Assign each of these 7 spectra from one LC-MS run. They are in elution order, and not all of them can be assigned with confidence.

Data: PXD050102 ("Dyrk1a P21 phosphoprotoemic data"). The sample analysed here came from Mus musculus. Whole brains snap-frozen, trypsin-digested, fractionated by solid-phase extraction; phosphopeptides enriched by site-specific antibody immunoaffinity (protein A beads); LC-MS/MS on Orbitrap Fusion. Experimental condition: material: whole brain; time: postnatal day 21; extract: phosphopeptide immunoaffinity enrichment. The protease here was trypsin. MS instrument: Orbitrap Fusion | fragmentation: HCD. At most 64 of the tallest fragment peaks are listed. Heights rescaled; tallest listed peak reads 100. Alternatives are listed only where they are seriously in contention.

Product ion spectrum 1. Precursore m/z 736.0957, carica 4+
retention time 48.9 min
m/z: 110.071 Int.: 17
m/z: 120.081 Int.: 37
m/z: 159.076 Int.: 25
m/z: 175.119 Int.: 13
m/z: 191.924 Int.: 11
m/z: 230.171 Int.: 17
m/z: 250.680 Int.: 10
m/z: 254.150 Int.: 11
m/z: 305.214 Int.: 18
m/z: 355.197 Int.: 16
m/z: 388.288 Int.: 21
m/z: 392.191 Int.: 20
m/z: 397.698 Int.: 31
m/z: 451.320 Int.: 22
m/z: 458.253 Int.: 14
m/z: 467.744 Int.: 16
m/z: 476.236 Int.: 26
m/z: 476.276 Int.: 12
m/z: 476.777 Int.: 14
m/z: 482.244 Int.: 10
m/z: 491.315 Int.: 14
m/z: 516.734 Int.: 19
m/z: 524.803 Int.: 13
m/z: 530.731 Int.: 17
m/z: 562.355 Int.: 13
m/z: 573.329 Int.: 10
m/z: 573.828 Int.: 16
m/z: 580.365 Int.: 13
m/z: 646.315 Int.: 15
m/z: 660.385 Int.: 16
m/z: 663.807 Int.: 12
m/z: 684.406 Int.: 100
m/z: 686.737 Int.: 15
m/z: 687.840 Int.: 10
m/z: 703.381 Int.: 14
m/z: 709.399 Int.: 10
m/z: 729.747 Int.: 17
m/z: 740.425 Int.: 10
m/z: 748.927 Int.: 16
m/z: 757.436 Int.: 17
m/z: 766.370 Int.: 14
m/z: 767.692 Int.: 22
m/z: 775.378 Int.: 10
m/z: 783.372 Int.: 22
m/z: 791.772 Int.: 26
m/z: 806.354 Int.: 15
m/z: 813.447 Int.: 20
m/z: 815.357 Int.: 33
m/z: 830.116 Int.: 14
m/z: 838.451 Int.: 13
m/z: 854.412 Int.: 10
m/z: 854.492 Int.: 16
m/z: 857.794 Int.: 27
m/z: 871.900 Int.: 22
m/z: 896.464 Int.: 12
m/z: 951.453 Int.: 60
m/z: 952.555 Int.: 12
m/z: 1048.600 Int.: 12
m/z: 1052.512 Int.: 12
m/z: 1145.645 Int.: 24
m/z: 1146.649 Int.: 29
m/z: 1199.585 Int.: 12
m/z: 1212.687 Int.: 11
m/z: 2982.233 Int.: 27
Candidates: {"[+304.2071]-NS[+79.9663]SPRSPTN[+0.9840]SSEIFTPAHEENVR": "leaning, 80%", "[+304.2071]-N[+0.9840]S[+79.9663]SPRSPTNSSEIFTPAHEENVR": "doubtful, 5%"}
Protein: Mapk-regulated corepressor-interacting protein 1 (Mcrip1, Q3UGS4)
Precursor neutral mass: 2940.354 Da
Explained peaks, taking the likeliest candidate:
mz,ion
175.12,y1+
646.32,y5+
783.37,y6+
392.19,y6++
854.41,y7+
476.24,y8++
1052.51,y9+
1199.59,y10+
663.81,b9++
815.36,b12++
871.90,b13++
458.25,b6-H3PO4++
766.37,b12-H3PO4++
806.35,b12-H2O++
110.07,immonium H
120.08,immonium F
305.21,cleaved tag

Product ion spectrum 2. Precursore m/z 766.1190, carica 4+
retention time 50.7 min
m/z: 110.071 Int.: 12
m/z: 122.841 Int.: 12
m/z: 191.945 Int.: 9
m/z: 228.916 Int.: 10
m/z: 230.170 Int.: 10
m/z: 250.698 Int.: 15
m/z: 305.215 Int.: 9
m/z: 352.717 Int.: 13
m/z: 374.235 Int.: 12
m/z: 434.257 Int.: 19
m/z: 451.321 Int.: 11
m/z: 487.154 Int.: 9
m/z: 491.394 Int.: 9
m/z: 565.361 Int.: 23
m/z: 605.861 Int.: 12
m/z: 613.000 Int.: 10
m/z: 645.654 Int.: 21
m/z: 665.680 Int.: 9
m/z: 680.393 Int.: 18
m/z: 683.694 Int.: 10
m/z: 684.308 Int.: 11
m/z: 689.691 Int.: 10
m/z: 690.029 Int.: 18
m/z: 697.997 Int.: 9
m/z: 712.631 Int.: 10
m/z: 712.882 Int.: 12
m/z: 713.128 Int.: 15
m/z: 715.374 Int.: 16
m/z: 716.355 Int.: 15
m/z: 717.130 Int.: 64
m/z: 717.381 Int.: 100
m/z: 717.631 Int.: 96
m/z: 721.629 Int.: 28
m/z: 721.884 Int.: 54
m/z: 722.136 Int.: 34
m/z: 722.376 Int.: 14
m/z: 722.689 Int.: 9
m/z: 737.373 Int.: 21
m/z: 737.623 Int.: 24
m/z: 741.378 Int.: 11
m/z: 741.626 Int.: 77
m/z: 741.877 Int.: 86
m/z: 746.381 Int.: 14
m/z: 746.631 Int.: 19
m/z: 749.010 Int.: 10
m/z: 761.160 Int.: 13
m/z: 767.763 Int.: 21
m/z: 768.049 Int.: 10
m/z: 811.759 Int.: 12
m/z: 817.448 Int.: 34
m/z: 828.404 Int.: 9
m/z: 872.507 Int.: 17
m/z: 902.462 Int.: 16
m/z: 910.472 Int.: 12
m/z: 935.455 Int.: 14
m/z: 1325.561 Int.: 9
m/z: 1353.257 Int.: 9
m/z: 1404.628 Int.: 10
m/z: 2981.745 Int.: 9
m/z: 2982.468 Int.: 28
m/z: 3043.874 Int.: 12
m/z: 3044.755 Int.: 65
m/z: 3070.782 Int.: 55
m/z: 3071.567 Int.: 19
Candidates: {"[+304.2071]-EPIVEVRT[+79.9663]EEERT[+79.9663]PN[+0.9840]HDGGK[+304.2071]": "leaning, 80%", "[+304.2071]-EPIVEVRT[+79.9663]EEERT[+79.9663]PNHDGGK[+304.2071] at M+1": "doubtful, 10%"}
The 1 Da shift has two readings: isotope or deamidation.
Protein: Neural cell adhesion molecule 1 (Ncam1, P13595)
Precursor neutral mass: 3060.447 Da
Explained peaks, taking the likeliest candidate:
mz,ion
451.32,y1+
565.36,y3+
680.39,y4+
817.45,y5+
434.26,b1+
872.51,b5+
749.01,b15+++
828.40,y12-H3PO4++
605.86,b8-H3PO4++
741.63,precursor-H3PO4++++
110.07,immonium H
305.22,cleaved tag
741.88,precursor-H3PO4++++ M+1

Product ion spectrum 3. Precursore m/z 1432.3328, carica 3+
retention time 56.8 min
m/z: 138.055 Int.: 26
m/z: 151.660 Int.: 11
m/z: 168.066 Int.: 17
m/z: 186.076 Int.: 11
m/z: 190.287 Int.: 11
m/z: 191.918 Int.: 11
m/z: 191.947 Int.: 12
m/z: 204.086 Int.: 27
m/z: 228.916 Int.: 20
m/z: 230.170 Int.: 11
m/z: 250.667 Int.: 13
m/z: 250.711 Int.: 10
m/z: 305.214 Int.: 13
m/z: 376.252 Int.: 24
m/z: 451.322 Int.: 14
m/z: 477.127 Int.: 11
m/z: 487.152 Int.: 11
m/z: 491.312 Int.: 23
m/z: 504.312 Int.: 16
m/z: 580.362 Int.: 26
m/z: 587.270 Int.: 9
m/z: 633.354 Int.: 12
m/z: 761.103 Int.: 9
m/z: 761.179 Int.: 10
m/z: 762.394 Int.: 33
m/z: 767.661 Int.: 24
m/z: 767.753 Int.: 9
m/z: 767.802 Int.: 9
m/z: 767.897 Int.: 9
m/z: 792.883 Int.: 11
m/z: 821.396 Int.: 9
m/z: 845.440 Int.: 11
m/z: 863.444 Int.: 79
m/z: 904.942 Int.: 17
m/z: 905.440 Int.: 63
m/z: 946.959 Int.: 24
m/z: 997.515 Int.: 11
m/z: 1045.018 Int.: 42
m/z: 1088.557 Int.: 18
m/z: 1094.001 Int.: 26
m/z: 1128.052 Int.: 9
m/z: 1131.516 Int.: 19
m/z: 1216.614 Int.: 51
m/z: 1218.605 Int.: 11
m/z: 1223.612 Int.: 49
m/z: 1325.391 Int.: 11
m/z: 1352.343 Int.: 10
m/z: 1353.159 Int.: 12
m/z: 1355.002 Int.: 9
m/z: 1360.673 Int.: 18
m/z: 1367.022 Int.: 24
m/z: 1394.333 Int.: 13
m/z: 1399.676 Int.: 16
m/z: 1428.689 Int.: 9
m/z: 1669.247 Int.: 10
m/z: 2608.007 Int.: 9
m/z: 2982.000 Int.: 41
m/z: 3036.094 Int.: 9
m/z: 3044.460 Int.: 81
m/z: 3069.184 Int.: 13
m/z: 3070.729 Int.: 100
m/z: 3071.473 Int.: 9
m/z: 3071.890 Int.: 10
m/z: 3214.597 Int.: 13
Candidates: {"[+304.2071]-AQEETPQQPEAAAAVT[+79.9663]T[+79.9663]PVTPAGHSHPETNSN[+0.9840]EK[+304.2071] at M+1": "tentative, 50%", "[+304.2071]-AQEETPQQPEAAAAVT[+79.9663]T[+79.9663]PVTPAGHSHPETN[+0.9840]SNEK[+304.2071] at M+1": "tentative, 40%"}
Protein: Band 4.1-like protein 1 (Epb41l1, Q9Z2H5)
Precursor neutral mass: 4293.977 Da (M+1 peak)
Explained peaks, taking the likeliest candidate:
mz,ion
451.32,y1+
580.36,y2+
997.52,y6+
1223.61,y8+
1360.67,y9+
792.88,y11++
821.40,y12++
905.44,y14++
376.25,b1+
504.31,b2+
633.35,b3+
762.39,b4+
863.44,b5+
1088.56,b7+
1216.61,b8+
946.96,y15-H2O++
1045.02,y17-H2O++
845.44,b5-H2O+
587.27,internal-PAGHSH
305.21,cleaved tag

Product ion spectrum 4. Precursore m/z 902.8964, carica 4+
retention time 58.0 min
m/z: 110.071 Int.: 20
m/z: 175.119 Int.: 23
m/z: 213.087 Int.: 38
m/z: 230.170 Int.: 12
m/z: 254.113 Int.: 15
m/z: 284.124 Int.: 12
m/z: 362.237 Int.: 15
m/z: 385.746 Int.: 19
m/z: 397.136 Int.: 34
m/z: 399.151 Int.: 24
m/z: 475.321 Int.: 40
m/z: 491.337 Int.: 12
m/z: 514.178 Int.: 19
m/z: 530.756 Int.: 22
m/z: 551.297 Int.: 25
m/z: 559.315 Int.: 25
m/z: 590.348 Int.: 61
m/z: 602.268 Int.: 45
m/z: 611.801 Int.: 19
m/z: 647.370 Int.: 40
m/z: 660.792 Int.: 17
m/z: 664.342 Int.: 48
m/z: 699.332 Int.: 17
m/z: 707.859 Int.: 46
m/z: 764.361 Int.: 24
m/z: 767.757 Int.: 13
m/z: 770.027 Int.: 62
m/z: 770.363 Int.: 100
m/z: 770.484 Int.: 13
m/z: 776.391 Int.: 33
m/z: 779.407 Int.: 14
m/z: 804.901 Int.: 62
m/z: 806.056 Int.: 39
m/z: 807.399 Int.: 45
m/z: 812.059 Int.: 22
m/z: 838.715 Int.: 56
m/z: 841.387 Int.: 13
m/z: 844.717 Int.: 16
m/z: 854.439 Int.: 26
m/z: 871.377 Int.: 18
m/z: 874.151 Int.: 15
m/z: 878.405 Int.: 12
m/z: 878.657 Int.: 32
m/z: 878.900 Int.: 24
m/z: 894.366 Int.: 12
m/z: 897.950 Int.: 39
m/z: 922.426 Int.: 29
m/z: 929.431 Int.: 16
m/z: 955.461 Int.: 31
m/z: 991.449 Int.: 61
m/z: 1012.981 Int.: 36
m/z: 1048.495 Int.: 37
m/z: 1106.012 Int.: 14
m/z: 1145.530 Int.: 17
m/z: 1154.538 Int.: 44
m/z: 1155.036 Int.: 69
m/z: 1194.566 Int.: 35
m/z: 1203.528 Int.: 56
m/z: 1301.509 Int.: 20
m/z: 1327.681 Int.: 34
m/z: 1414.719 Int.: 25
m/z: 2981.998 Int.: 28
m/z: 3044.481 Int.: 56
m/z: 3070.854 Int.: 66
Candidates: {"[+304.2071]-GLN[+0.9840]GC[+57.0215]DS[+79.9663]PDPDADDSVGHSPESEDK[+304.2071]YR": "fairly confident, 90%"}
Mods: a TMTpro tag on the N-terminus, deamidation on N3, carbamidomethylation on C5, phosphorylation on S7 and a TMTpro tag on K25
Formula: C133[13C]14H225N36[15N]4O61PS
Protein: Myocyte-specific enhancer factor 2C (Mef2c, Q8CFN5)
Precursor neutral mass: 3607.556 Da
Explained peaks:
mz,ion
175.12,y1+
770.48,y3+
385.75,y3++
551.30,y6++
1327.68,y8+
664.34,y8++
1414.72,y9+
707.86,y9++
776.39,y10++
804.90,y11++
854.44,y12++
897.95,y13++
955.46,y14++
1012.98,y15++
1048.50,y16++
699.33,y16+++
1106.01,y17++
1154.54,y18++
770.03,y18+++
362.24,b1+
475.32,b2+
590.35,b3+
647.37,b4+
807.40,b5+
922.43,b6+
1301.51,b9+
1145.53,y18-H2O++
991.45,b7-H3PO4+
1203.53,b9-H3PO4+
779.41,a5+
878.41,precursor-H3PO4++++
213.09,internal-PD
284.12,internal-PDA
399.15,internal-DPDA
514.18,internal-PDADD
110.07,immonium H
770.36,y18+++ M+1
878.66,precursor-H3PO4++++ M+1
878.90,precursor-H3PO4++++ M+2
1155.04,y18++ M+1

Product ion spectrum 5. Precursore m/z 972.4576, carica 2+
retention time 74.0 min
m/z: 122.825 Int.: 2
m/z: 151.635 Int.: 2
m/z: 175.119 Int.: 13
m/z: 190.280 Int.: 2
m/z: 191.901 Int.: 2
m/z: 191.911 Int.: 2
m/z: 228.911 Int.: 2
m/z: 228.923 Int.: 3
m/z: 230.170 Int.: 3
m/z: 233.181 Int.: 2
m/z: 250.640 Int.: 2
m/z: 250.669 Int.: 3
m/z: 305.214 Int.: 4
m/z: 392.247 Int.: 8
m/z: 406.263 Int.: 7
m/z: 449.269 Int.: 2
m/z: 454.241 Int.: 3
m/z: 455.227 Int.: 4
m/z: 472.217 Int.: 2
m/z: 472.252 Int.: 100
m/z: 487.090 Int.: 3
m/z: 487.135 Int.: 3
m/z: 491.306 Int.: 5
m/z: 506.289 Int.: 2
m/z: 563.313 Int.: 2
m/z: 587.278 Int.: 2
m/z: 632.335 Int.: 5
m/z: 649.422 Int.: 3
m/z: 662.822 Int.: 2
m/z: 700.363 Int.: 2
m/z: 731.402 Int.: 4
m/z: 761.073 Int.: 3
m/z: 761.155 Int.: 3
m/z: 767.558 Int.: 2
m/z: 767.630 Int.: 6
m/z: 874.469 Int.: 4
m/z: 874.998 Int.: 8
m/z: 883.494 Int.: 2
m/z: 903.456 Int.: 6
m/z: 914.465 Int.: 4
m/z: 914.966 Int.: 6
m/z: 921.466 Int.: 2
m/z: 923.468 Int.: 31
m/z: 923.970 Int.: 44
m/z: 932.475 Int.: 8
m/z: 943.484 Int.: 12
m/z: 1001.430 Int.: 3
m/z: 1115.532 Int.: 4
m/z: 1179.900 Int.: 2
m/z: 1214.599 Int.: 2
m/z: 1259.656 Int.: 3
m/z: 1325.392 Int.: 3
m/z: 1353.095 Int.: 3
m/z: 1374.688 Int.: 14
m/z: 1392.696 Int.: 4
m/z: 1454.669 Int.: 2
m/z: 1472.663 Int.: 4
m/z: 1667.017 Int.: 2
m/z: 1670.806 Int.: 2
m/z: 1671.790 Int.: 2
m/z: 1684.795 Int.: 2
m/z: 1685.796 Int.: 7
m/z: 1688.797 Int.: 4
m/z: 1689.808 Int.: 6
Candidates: {"[+304.2071]-SGGGS[+79.9663]VGN[+0.9840]GSVLDPAER": "fairly confident, 90%"}
Mods: a TMTpro tag on the N-terminus, phosphorylation on S5 and deamidation on N8
Formula: C70[13C]7H128N21[15N]2O33P
Protein: Isoform PLEC-0,1C of Plectin (Plec, Q9QXS1-6)
Precursor neutral mass: 1942.901 Da
Explained peaks:
mz,ion
175.12,y1+
472.25,y4+
587.28,y5+
700.36,y6+
943.48,y9+
1115.53,y11+
1214.60,y12+
392.25,b1+
449.27,b2+
506.29,b3+
563.31,b4+
1001.43,b8+
1472.66,b13+
454.24,y4-H2O+
455.23,y4-NH3+
632.34,b5-H3PO4+
731.40,b6-H3PO4+
903.46,b8-H3PO4+
1259.66,b12-H3PO4+
1374.69,b13-H3PO4+
923.47,precursor-H3PO4++
305.21,cleaved tag
923.97,precursor-H3PO4++ M+1

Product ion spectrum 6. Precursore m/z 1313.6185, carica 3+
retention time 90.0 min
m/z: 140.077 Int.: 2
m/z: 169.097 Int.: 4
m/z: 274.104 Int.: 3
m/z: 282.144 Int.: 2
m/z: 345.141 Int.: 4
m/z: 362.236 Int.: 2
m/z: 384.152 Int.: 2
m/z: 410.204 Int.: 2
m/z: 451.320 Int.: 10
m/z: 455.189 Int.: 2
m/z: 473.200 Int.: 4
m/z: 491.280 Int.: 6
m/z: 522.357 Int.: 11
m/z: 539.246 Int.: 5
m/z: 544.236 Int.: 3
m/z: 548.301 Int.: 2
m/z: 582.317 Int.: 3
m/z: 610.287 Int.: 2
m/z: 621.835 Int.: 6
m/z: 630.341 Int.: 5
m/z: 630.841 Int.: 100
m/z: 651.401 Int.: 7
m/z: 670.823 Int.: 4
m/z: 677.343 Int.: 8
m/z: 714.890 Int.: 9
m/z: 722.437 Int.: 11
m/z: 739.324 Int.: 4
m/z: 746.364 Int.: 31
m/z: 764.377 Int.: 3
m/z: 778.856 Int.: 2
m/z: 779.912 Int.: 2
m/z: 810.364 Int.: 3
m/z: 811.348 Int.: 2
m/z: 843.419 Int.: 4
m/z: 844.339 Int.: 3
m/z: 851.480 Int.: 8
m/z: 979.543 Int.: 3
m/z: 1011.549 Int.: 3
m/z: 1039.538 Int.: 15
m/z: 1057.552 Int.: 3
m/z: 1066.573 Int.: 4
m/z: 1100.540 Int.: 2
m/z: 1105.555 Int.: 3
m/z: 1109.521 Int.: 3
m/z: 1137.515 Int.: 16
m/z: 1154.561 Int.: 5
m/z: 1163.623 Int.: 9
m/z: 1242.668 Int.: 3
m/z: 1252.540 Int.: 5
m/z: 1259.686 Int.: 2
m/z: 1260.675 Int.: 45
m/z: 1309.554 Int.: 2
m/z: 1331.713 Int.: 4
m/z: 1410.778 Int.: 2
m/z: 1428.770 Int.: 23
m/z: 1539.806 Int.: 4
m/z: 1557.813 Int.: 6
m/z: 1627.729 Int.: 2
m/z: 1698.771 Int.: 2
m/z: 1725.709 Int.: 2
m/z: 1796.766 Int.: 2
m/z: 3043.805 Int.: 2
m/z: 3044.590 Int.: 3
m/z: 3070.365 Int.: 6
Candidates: {"[+304.2071]-GEGES[+79.9663]PPVN[+0.9840]GTDEAAGATGDAIEPAPPSQEAEAK[+304.2071]": "fairly confident, 90%"}
Mods: a TMTpro tag on the N-terminus, phosphorylation on S5, deamidation on N9 and a TMTpro tag on K34
Formula: C150[13C]14H259N38[15N]4O67P
Protein: MARCKS-related protein (Marcksl1, P28667)
Precursor neutral mass: 3937.834 Da
Explained peaks:
mz,ion
451.32,y1+
522.36,y2+
651.40,y3+
722.44,y4+
851.48,y5+
979.54,y6+
1066.57,y7+
1163.62,y8+
582.32,y8++
1260.68,y9+
630.84,y9++
1331.71,y10+
1428.77,y11+
714.89,y11++
1557.81,y12+
362.24,b1+
491.28,b2+
548.30,b3+
677.34,b4+
844.34,b5+
1137.52,b8+
1252.54,b9+
1309.55,b10+
1725.71,b14+
1796.77,b15+
1242.67,y9-H2O+
621.84,y9-H2O++
1539.81,y12-H2O+
746.36,b5-H3PO4+
843.42,b6-H3PO4+
1039.54,b8-H3PO4+
1154.56,b9-H3PO4+
1627.73,b14-H3PO4+
1698.77,b15-H3PO4+
3070.37,b29-H2O+
1109.52,a8+
169.10,internal-PA
274.10,internal-N[+0.9840]GT
282.14,internal-PPS
345.14,internal-SQE
410.20,internal-PPSQ
539.25,internal-PPSQE
610.29,internal-PPSQEA

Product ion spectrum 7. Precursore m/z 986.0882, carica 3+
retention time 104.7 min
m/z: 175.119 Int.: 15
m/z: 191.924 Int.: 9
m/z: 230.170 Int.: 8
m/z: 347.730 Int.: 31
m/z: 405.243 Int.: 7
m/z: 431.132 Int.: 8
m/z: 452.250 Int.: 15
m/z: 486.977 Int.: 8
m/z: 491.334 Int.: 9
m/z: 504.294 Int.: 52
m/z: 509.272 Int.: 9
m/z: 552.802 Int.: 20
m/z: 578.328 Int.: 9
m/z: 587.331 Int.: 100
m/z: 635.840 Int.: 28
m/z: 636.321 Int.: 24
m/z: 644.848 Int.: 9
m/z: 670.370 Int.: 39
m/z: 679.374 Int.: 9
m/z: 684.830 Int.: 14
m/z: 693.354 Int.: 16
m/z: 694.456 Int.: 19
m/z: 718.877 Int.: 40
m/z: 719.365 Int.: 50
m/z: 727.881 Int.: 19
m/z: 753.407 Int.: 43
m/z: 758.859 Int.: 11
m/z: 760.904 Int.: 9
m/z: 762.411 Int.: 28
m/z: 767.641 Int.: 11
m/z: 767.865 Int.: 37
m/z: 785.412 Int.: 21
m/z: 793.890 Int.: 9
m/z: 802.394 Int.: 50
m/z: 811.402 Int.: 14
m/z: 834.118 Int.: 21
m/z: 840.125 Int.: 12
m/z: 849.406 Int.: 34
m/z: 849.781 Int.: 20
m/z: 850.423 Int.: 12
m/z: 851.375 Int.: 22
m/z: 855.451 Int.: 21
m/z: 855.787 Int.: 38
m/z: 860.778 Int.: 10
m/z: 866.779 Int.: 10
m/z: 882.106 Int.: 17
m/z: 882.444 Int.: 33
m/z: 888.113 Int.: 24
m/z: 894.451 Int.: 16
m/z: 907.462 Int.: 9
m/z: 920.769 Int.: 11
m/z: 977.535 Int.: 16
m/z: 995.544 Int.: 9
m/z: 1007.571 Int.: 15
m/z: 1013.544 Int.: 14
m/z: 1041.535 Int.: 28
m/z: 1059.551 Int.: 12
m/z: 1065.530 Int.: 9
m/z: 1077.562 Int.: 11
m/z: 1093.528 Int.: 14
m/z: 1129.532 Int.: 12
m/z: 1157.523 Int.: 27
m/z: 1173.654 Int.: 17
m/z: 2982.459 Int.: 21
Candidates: {"[+304.2071]-M[+15.9949]GPSSS[+79.9663]PIPS[+79.9663]PS[+79.9663]PS[+79.9663]PTDSK[+304.2071]R": "leaning, 70%", "[+304.2071]-M[+15.9949]GPSS[+79.9663]SPIPS[+79.9663]PS[+79.9663]PS[+79.9663]PTDSK[+304.2071]R": "doubtful, 30%"}
The doubt is over which residue is modified.
Protein: Protein kinase C gamma type (Prkcg, P63318)
Precursor neutral mass: 2955.243 Da
Explained peaks, taking the likeliest candidate:
mz,ion
175.12,y1+
694.46,y3+
347.73,y3++
405.24,y4++
1007.57,y6+
504.29,y6++
636.32,y8++
452.25,b1+
509.27,b2+
693.35,b4+
1157.52,b8+
1173.65,y8-H3PO4+
587.33,y8-H3PO4++
851.38,y12-H3PO4++
849.41,b6-H3PO4+
1059.55,b8-H3PO4+
1093.53,b8-CH4SO+
578.33,a3+
1129.53,a8+